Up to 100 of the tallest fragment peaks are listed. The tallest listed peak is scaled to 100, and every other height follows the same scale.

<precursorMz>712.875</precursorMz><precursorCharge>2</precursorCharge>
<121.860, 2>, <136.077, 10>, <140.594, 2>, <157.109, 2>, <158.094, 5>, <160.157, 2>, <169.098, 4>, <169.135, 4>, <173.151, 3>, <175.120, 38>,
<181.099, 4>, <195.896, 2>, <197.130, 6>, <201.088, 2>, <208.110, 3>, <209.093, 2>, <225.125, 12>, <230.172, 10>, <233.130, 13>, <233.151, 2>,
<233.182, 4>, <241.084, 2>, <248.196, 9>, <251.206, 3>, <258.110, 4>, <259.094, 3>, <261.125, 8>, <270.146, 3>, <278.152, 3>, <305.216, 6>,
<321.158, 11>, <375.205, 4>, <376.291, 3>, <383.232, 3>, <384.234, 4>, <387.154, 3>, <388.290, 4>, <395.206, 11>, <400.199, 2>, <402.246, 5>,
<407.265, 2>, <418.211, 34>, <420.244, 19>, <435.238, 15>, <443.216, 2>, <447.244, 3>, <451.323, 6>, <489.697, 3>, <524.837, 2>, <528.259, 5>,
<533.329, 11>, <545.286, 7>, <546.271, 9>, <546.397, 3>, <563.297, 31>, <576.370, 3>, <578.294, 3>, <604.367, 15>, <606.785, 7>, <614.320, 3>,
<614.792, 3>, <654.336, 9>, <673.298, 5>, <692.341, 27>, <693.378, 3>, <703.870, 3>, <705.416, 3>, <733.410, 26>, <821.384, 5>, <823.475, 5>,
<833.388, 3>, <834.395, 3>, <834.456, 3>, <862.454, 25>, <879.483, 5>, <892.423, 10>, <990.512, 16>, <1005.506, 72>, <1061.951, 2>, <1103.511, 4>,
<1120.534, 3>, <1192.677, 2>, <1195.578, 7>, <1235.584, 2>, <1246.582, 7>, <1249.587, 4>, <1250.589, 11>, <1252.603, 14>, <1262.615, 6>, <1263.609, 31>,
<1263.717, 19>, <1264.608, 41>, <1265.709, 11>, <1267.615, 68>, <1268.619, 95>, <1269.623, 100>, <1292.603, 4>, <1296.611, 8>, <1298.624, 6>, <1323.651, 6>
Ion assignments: 175.120 (y1) | 435.238 (y3) | 563.297 (y4) | 692.341 (y5) | 821.384 (y6) | 892.423 (y7) | 1005.506 (y8) | 420.244 (b1) | 533.329 (b2) | 604.367 (b3) | 733.410 (b4) | 862.454 (b5) | 990.512 (b6) | 157.109 (y1-H2O) | 158.094 (y1-NH3) | 321.158 (y2-NH3) | 418.211 (y3-NH3) | 545.286 (y4-H2O) | 546.271 (y4-NH3) | 576.370 (a3) | 705.416 (a4) | 834.456 (a5) | 703.870 (prec-H2O++) | 387.154 (internal-EEQ) | 443.216 (internal-LAEE) | 136.077 (immonium Y) | 305.216 (whole tag)
Candidate peptides:
* [TMTpro]-DLAEEQPYR 0.99
Modified residues: a TMTpro tag on the N-terminus; Chemical formula: C56[13C]7H98N14[15N]2O21; Calculated mass: 1423.7268 Da; Share of listed intensity explained: 38%; Neutral mass: 1423.735 Da

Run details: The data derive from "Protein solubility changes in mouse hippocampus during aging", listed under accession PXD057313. The sample was sourced from Mus musculus. Sample details: run type: fraction series; material: hippocampus; fraction: 15. Enzyme used for proteolysis: trypsin. Data were collected with HCD fragmentation on Orbitrap Exploris 480.